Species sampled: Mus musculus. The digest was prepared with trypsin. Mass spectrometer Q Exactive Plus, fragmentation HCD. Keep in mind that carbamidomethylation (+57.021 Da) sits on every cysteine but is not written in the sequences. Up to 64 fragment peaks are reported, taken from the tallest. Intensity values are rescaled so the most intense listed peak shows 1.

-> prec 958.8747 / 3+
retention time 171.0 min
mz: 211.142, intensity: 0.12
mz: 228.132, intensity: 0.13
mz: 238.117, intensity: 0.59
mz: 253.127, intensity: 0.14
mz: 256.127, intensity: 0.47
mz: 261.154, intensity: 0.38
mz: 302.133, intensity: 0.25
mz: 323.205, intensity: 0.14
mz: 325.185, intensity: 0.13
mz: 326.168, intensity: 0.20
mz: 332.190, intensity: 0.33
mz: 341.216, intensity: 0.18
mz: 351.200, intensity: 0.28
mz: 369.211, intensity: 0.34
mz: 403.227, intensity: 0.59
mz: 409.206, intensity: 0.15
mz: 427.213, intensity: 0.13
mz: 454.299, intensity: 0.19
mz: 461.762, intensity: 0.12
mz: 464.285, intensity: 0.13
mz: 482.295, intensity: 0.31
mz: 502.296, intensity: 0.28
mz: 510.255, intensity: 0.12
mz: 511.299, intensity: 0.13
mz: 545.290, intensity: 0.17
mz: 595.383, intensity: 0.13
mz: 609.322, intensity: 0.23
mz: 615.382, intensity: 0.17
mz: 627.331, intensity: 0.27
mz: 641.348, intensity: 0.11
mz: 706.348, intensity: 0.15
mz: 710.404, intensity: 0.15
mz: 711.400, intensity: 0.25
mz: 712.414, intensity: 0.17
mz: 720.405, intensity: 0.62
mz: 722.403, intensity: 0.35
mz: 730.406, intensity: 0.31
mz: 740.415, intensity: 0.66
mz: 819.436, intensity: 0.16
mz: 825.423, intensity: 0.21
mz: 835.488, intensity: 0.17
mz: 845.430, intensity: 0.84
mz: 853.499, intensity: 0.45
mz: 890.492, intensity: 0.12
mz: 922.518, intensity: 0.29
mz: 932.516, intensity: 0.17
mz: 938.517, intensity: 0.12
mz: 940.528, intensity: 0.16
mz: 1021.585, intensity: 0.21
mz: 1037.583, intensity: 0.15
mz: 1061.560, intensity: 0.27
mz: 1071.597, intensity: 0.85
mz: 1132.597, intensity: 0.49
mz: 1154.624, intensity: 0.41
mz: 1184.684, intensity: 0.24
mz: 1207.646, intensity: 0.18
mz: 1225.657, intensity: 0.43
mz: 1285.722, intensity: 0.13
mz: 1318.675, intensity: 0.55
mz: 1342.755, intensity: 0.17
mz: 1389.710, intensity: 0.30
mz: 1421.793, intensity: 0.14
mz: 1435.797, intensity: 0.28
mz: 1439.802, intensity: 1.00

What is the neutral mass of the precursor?
2873.602 Da, obtained as 3 × (m/z − 1.00728).

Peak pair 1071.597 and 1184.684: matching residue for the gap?
The residue matching the gap of 113.087 is leucine or isoleucine (L/I), residue mass 113.084.

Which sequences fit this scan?
LPDLTTVISVDAPLPGTLLLDDIVAAGGK
Probability correct: 0.98

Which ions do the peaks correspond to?
- 211.142: b2
- 238.117: internal-PGT-H2O
- 256.127: internal-PGT
- 261.154: y3
- 302.133: internal-SVD
- 326.168: b3
- 332.190: y4
- 369.211: internal-LPGT
- 403.227: y5
- 427.213: internal-PDLT
- 482.295: internal-PGTLL
- 502.296: y6
- 615.382: y7
- 627.331: internal-PDLTTV
- 641.348: b6
- 711.400: y15-H2O(2+)
- 720.405: y15(2+)
- 722.403: b7-H2O
- 730.406: y8
- 740.415: b7
- 835.488: b8-H2O
- 845.430: y9
- 853.499: b8
- 922.518: b9-H2O
- 940.528: b9
- 1021.585: b10-H2O
- 1071.597: y11
- 1154.624: b11
- 1184.684: y12
- 1207.646: b12-H2O
- 1225.657: b12
- 1285.722: y13
- 1342.755: y14
- 1421.793: y15-H2O
- 1435.797: b14
- 1439.802: y15

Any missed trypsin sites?
No.

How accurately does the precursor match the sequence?
The calculated value is m/z 958.8740, and the resulting error is +0.7 ppm.

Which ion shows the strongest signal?
The peak at m/z 1439.802 comes from y15, that is, the last 15 residues (PGTLLLDDIVAAGGK), charge 1+.

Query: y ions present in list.
y3, y4, y5, y6, y7, y8, y9, y11, y12, y13, y14 and y15.